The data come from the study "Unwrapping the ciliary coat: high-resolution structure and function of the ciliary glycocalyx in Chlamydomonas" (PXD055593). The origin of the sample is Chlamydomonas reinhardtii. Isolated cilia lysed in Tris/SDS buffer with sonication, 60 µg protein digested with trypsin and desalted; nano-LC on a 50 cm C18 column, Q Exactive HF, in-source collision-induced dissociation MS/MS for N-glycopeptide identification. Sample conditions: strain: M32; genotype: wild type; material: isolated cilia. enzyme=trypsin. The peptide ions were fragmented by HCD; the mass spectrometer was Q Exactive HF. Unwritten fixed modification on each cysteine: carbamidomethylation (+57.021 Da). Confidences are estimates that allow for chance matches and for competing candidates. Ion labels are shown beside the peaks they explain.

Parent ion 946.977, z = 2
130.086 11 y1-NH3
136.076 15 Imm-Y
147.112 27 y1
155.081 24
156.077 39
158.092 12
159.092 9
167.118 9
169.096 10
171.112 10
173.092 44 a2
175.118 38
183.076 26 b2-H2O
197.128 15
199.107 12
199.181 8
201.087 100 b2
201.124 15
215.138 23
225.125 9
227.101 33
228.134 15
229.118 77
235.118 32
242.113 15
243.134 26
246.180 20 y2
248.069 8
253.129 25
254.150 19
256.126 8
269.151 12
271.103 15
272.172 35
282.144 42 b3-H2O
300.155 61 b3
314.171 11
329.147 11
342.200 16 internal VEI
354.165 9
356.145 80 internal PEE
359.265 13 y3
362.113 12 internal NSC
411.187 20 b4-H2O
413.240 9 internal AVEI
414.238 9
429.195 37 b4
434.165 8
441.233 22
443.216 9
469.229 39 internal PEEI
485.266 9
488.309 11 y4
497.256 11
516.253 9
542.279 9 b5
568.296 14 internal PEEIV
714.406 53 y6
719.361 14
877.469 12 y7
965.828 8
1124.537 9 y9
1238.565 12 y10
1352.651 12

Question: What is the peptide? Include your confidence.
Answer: EAVEIINSCYPEEIVK
Confidence: 99%
Alternative assignments: nothing close

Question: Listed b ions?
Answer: b2, b3, b4 and b5.

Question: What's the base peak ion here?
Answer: m/z 201.087 = b2; the first 2 residues (EA), charge 1+.

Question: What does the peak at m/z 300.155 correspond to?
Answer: m/z 300.155 represents b3, namely the first 3 residues (EAV), charge 1+.

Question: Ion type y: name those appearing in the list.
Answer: y1, y2, y3, y4, y6, y7, y9 and y10.